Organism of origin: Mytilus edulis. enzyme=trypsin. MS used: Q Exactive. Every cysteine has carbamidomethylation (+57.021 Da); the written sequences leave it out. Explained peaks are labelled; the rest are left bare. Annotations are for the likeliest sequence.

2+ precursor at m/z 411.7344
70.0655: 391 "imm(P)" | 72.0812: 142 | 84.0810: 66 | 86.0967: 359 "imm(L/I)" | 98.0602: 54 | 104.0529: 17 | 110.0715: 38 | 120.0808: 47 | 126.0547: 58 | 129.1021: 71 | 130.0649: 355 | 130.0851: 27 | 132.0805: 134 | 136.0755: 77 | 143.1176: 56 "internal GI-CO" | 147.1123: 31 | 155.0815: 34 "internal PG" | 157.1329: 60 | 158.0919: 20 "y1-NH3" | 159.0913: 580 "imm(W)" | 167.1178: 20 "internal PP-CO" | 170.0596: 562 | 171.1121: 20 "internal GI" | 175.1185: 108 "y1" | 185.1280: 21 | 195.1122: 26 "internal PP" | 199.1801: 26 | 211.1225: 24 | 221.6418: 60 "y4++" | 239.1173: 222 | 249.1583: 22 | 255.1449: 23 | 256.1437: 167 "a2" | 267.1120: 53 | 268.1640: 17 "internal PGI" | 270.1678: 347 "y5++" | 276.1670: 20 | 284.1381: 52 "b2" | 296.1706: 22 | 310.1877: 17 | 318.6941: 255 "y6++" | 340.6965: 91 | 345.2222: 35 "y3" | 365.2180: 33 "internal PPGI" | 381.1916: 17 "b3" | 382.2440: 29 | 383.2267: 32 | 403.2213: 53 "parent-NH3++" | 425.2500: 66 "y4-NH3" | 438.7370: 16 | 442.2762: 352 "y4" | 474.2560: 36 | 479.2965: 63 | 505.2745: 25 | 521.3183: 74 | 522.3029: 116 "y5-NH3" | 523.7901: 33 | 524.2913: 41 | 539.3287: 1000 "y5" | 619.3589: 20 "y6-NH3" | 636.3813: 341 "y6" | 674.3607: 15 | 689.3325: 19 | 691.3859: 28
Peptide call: WPPPGIR
Probability: 99%
Modifications: none
Theoretical neutral mass: 821.4548 Da
Precursor error: -0.7 ppm
Share of listed intensity explained: 63%